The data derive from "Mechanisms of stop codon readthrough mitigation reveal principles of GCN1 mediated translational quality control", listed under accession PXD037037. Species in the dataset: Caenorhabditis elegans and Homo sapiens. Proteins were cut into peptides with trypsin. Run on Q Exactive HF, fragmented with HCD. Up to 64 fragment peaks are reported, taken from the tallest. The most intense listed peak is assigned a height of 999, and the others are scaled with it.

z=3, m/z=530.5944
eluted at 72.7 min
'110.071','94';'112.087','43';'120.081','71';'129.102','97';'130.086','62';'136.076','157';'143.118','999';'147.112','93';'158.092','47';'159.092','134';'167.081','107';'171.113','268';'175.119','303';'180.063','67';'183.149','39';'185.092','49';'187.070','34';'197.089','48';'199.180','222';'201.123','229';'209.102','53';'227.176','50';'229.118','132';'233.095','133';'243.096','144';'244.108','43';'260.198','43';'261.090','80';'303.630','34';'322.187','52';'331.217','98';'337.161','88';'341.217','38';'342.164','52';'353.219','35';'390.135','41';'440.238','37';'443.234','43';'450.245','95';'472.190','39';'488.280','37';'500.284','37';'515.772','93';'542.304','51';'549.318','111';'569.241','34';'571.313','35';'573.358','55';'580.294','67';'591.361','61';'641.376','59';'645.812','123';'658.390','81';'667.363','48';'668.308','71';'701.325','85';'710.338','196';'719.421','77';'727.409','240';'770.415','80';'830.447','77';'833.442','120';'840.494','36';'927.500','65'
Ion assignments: {"175.119": "y1+", "331.217": "y2+", "658.390": "y5+", "515.772": "y8++", "580.294": "y9++", "645.812": "y10++", "710.338": "y11++", "171.113": "b2+", "158.092": "y1-NH3+", "443.234": "y3-NH3+", "542.304": "y4-NH3+", "641.376": "y5-NH3+", "770.415": "y6-NH3+", "701.325": "y11-H2O++", "143.118": "a2+", "187.070": "internal EG", "201.123": "internal EV-CO", "229.118": "internal EV", "233.095": "internal EM-CO", "244.108": "internal GW", "261.090": "internal EM", "112.087": "Imm-R-NH3", "159.092": "Imm-W"}
Matches:
* GLEMEGWEVVERR (0.99)
PTMs: none
Chemical formula: C68H108N20O22S
Precursor mass error: -3.4 ppm
Share of listed intensity explained: 53%
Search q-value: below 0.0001
Protein: DnaJ homolog subfamily C member 11 (DNAJC11, Q9NVH1)
Residues: 85-97
Organism: Homo sapiens
Order not fixed by the main ion series: G1-L2, G6-E8, V9-E11